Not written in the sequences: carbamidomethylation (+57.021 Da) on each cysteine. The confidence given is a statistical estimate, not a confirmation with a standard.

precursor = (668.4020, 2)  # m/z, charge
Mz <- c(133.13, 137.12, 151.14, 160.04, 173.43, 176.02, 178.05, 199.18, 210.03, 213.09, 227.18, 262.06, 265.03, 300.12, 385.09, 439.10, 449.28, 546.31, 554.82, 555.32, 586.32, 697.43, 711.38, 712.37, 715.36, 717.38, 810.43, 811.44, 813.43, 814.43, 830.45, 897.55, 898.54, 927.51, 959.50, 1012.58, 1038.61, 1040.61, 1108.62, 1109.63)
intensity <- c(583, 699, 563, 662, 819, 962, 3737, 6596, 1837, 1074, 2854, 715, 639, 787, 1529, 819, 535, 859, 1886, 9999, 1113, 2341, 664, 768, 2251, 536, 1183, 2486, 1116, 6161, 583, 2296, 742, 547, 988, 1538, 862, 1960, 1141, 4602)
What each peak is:
151.14: y1 +K[Label:2H(4)]
697.43: y6
897.55: y8 +SI
449.28: y8²⁺
1012.58: y9 +D
1109.63: y10 +P
555.32: y10²⁺
227.18: b2 +LI
133.13: y1-H2O
546.31: y10-H2O²⁺
1038.61: b10-H2O
199.18: a2
213.09: internal PD
300.12: internal PDS
Match: LIPDSIGK[Label:2H(4)]DIEK[Label:2H(4)], probability 0.80; else something unlisted, probability 0.20

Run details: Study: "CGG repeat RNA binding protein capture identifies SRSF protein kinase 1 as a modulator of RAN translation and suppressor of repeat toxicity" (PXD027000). Source organism: Homo sapiens. Triplex SILAC HEK293T, PP7-tagged RNA baits captured with PCP-3xFLAG on M2 FLAG beads; on-bead DTT reduction and trypsin digestion; 50 cm PepMap C18 nano-LC, 180 min gradient; Orbitrap Fusion. Sample conditions: strain: HEK293T; material: cells; extract: FLAG pull-down of PP7-tagged RNA. Digest: trypsin. Acquisition details: instrument Orbitrap Fusion, fragmentation HCD.